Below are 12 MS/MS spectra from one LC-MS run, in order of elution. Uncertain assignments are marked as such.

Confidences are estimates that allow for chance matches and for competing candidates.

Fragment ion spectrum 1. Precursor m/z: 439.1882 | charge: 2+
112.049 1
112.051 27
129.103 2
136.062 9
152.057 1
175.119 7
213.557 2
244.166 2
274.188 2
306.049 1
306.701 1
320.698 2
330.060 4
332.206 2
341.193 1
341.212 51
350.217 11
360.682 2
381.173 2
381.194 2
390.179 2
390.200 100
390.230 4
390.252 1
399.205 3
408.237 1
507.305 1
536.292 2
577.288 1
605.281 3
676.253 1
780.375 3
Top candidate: unidentified

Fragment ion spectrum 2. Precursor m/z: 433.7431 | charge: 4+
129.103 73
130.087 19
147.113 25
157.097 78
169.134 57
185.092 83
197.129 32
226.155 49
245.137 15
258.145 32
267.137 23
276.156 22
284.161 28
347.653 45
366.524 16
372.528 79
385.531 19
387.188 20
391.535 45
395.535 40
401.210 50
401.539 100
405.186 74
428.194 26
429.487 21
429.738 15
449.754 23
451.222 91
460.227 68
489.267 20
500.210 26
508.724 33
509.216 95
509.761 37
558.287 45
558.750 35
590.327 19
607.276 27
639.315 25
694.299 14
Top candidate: no peptide assigned

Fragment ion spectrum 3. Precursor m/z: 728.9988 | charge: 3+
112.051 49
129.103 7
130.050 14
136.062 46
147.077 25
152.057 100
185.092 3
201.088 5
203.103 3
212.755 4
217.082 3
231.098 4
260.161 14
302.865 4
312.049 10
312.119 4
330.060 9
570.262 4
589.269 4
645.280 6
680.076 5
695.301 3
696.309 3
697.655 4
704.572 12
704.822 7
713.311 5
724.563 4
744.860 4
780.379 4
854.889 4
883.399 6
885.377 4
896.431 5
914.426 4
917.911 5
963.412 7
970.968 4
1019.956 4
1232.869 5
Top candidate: no reliable match

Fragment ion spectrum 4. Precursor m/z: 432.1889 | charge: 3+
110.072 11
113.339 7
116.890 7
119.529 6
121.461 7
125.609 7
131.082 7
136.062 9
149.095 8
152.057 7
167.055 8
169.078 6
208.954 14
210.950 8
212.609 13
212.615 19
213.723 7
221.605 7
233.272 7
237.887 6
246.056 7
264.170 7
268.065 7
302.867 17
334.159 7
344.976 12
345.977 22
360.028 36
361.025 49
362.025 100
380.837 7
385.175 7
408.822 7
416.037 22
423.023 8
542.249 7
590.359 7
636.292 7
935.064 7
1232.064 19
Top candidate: unknown

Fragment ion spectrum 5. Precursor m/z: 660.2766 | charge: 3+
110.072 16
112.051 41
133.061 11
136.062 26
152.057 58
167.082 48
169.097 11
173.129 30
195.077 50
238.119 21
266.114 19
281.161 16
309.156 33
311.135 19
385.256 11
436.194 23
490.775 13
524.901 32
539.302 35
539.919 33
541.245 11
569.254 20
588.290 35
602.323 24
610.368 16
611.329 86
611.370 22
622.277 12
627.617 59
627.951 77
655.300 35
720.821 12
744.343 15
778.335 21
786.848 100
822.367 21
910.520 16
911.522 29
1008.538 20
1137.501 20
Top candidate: not identified

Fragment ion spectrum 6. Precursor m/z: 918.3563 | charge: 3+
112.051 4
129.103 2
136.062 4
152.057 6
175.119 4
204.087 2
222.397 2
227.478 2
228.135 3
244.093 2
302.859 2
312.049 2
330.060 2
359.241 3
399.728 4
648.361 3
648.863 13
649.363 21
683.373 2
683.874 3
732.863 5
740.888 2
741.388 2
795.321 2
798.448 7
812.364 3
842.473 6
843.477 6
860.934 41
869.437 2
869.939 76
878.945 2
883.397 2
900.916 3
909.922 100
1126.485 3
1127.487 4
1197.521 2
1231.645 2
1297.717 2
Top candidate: VQEAQDSDSDS(+79.97)EGGAAGGEADM(+15.99)DFLR [speculative, 25%]; alternatively VQEAQDS(+79.97)DSDSEGGAAGGEADM(+15.99)DFLR [speculative, 20%]; alternatively VQEAQDSDS(+79.97)DSEGGAAGGEADM(+15.99)DFLR [speculative, 15%]
The doubt is over which residue is modified.
Peak annotations, taking the likeliest candidate: 175.12 = y1, 228.14 = b2, 812.36 = y6, 883.40 = y7, 1126.49 = y10, 1127.49 = y10 iso1, 1197.52 = y11

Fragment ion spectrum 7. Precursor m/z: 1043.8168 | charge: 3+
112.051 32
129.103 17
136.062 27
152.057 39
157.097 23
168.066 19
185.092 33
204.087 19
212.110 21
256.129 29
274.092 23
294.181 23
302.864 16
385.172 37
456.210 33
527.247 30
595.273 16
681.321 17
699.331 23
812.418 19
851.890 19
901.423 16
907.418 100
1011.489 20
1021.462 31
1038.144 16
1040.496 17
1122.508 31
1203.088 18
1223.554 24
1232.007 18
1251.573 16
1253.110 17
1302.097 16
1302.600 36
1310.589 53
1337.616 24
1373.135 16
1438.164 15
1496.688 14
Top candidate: not identified

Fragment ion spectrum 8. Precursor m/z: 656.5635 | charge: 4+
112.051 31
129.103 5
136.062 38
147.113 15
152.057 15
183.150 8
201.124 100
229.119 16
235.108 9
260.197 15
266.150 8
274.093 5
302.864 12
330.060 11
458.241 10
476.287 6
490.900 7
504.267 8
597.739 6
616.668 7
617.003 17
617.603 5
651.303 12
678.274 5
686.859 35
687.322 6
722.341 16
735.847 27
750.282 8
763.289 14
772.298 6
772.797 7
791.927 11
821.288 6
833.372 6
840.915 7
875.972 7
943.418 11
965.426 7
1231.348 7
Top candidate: DFTNEAPPAPLPDASAS(+79.97)PLSPHRR [speculative, 25%]; alternatively DFTNEAPPAPLPDASASPLS(+79.97)PHRR [speculative, 20%]; alternatively DFTNEAPPAPLPDAS(+79.97)ASPLSPHRR [speculative, 15%]
The doubt is over which residue is modified.
Peak annotations, taking the likeliest candidate: 235.11 = a2, 266.15 = APP internal, 476.29 = PPAPL internal, 490.90 = y13³⁺, 678.27 = b6, 686.86 = y13-H3PO4²⁺, 687.32 = y12²⁺, 735.85 = y13²⁺, 791.93 = y15-H3PO4²⁺, 840.92 = y15²⁺, 875.97 = y17-H3PO4²⁺, 943.42 = b9

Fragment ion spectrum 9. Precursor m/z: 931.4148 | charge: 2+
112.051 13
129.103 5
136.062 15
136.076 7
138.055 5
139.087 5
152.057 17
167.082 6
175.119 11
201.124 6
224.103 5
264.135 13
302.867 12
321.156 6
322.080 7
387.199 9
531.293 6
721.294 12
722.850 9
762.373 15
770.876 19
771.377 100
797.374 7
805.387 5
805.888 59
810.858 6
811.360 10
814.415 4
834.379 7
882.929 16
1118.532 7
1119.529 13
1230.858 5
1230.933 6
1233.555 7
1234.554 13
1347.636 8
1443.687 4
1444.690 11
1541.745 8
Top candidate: no peptide assigned

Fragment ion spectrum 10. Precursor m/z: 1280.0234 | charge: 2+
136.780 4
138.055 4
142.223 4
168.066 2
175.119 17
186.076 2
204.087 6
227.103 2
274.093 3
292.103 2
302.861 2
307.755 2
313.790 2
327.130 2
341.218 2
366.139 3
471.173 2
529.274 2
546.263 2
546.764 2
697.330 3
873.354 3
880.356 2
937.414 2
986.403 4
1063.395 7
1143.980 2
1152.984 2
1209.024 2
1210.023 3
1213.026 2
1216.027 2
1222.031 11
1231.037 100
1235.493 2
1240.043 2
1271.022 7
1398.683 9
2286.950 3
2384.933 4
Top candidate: S(+79.97)EETVPEAAS(+79.97)PPPPQGQPYFDR [tentative, 55%]; alternatively SEET(+79.97)VPEAAS(+79.97)PPPPQGQPYFDR [speculative, 5%]
The doubt is over which residue is modified.
Peak annotations, taking the likeliest candidate: 175.12 = y1, 227.10 = PE internal, 697.33 = y5, 1063.40 = b10-H3PO4, 1231.04 = p-H3PO4²⁺, 1271.02 = p-H2O²⁺, 1398.68 = y12, 2286.95 = b21-H3PO4, 2384.93 = b21

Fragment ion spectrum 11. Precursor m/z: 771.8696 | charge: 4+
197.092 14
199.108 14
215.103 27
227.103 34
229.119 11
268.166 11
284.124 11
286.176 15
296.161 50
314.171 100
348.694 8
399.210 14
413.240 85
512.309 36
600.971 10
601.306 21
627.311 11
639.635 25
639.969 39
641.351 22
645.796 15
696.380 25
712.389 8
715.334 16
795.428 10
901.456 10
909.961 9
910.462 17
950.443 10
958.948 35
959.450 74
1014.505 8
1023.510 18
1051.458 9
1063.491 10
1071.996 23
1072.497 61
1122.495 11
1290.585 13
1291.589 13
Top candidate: (+42.01)-ATVVVEATEPEPSGSIANPAASTS(+79.97)PSLSHR [tentative, 50%]; alternatively (+42.01)-ATVVVEATEPEPSGSIANPAAS(+79.97)TSPSLSHR [speculative, 30%]; alternatively (+42.01)-ATVVVEATEPEPSGSIANPAAST(+79.97)SPSLSHR [speculative, 10%]
The doubt is over which residue is modified.
Species: Homo sapiens
Peak annotations, taking the likeliest candidate: 197.09 = b2-H2O, 199.11 = EP-CO internal, 215.10 = b2, 227.10 = EP internal, 229.12 = VE internal, 286.18 = a3, 296.16 = b3-H2O, 314.17 = b3, 348.69 = y6²⁺, 399.21 = y3, 413.24 = b4, 512.31 = b5, 639.64 = y19³⁺, 639.97 = y19³⁺ iso1, 641.35 = b6, 645.80 = y12²⁺, 696.38 = y6, 712.39 = b7, 795.43 = b8-H2O, 909.96 = y19-H3PO4²⁺, 910.46 = y19-H3PO4²⁺ iso1, 950.44 = y19-NH3²⁺, 958.95 = y19²⁺, 959.45 = y19²⁺ iso1, 1051.46 = y9, 1063.49 = y21-NH3²⁺, 1072.00 = y21²⁺, 1122.50 = y10, 1290.59 = y12, 1291.59 = y12 iso1

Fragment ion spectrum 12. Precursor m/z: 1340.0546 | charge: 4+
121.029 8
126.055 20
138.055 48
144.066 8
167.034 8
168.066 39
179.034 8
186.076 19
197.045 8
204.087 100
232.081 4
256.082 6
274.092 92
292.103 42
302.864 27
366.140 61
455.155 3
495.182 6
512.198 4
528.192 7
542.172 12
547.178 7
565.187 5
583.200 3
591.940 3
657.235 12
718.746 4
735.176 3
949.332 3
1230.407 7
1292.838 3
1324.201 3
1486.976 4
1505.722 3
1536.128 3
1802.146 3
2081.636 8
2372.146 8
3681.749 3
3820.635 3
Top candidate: unassigned

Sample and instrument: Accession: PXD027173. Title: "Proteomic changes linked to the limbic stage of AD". Species sampled: Homo sapiens. Conditions of this sample: material: brain tissue, entorhinal cortex; clinical group: Alzheimer's disease (Braak stage III-IV); extract: Fe(III)-IMAC phosphopeptide enrichment. Cleavage enzyme: trypsin. The mass spectrometer used was Q Exactive HF, with HCD as the fragmentation method.